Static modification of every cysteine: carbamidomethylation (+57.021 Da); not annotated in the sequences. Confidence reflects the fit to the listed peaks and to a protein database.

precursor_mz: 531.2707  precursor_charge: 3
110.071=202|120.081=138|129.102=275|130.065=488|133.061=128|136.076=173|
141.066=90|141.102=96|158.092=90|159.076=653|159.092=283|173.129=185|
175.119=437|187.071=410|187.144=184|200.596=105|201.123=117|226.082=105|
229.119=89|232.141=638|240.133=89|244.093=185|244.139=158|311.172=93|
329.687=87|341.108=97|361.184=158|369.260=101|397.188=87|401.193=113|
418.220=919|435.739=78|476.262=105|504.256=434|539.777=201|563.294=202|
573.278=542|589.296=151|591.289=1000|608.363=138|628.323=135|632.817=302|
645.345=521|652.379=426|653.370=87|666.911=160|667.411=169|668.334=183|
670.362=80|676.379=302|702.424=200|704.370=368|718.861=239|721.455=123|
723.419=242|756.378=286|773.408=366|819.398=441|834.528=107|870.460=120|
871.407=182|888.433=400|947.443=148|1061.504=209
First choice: RSPYSIDQNLWGR
Reliability: 99%
Modifications: none; Molecular formula: C70H106N22O21; Monoisotopic mass: 1590.7903 Da; Intensity explained: 57%; Cleavages seen: 10 of 12; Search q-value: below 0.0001; Protein: Argininosuccinate synthase (argG, Q0RFB2); Location: 171-183; Protein's organism: Frankia alni; Neutral mass: 1590.790 Da
Fragment annotation: {"136.076": "imm. Y", "158.092": "y1-NH3", "159.092": "imm. W", "173.129": "int. SI-CO", "175.119": "y1", "201.123": "int. SI", "229.119": "int. ID", "232.141": "y2", "244.093": "int. DQ", "244.139": "b2", "401.193": "y3-NH3", "418.220": "y3", "476.262": "a4", "504.256": "b4", "563.294": "a5", "573.278": "b5-H2O", "591.289": "b5", "628.323": "y5-NH3", "645.345": "y5", "676.379": "a6", "704.370": "b6", "756.378": "y6-NH3", "773.408": "y6", "819.398": "b7", "871.407": "y7-NH3", "888.433": "y7", "1061.504": "b9"}

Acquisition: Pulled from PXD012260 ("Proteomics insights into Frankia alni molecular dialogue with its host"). The sample derives from Frankia alni ACN14a. Sample conditions: strain: ACN14a. Digestion: trypsin. Tandem mass spectra were obtained on Q Exactive.